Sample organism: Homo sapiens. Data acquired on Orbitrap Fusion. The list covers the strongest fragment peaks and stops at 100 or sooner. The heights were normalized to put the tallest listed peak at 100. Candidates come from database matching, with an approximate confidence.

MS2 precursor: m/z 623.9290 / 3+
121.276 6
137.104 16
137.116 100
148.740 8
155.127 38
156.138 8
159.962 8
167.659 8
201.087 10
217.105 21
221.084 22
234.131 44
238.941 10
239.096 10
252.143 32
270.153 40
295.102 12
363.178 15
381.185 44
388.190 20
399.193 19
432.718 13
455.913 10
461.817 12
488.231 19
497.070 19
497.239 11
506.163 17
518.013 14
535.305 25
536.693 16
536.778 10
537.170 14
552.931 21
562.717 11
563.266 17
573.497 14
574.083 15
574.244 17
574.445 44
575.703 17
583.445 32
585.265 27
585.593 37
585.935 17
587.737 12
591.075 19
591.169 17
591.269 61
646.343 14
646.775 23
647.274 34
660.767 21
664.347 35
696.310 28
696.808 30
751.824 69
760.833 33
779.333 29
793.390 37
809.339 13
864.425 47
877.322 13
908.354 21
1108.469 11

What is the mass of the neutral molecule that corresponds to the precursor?
The neutral mass is 1868.765 Da, from (m/z − 1.00728) × 3.

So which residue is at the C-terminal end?
Lysine, i.e. K.

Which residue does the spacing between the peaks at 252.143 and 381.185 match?
The residue mass of glutamate (E) is 129.043, which matches the gap of 129.042.

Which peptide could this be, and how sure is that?
DK[+8.0142]EVS[+79.9663]DDEAEEK[+8.0142]EDK[+8.0142]
Est. probability: 0.99

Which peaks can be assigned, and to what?
y1-H2O: 137.116
y1: 155.127
int(EA): 201.087
b2-H2O: 234.131
b2: 252.143
y2: 270.153
b3-H2O: 363.178
b3: 381.185
y6-H2O++: 388.190
y3: 399.193
y7++: 432.718
y8-H2O++: 488.231
y8++: 497.239
y4: 535.305
y14+++: 585.593
y14+++ M+1: 585.935
parent-H3PO4+++: 591.269
y5-H2O: 646.343
y11-H3PO4++: 646.775
y11-H3PO4++ M+1: 647.274
y5: 664.347
y12-H3PO4++: 696.310
y12-H3PO4++ M+1: 696.808
b13-H3PO4++: 751.824
y13-H3PO4++: 760.833
b7-H3PO4: 779.333
y6: 793.390
b14-H3PO4++: 809.339
y7: 864.425